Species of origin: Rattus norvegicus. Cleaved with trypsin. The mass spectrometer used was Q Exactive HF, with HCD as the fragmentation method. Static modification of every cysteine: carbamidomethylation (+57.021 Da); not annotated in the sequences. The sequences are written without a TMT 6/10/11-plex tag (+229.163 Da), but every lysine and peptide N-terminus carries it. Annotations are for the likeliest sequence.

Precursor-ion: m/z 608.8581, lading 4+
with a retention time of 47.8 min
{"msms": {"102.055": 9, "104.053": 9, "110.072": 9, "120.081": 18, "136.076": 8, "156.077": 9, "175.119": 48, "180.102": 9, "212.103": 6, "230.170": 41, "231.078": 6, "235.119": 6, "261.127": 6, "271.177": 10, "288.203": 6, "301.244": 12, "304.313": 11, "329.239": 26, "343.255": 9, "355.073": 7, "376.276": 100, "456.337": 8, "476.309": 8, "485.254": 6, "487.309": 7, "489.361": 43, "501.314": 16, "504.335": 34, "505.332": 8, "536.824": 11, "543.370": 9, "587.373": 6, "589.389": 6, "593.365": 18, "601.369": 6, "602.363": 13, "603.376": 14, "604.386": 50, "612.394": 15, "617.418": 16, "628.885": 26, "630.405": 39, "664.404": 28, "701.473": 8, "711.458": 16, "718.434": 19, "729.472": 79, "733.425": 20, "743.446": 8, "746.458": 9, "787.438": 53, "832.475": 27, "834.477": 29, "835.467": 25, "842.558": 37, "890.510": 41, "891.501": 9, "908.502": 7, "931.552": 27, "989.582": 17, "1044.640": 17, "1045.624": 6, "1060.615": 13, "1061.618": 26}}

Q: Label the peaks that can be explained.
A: {"102.055": "imm E", "104.053": "imm M", "230.170": "tag ion", "376.276": "y1", "487.309": "y2-NH3", "504.335": "y2", "536.824": "b5 2+", "593.365": "b6 2+", "617.418": "y3", "628.885": "b7 2+", "664.404": "b8 2+", "746.458": "y4", "787.438": "b10 2+", "835.467": "b11-NH3 2+", "908.502": "b12 2+"}

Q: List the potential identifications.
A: KELENLAAMDLELQK (0.99)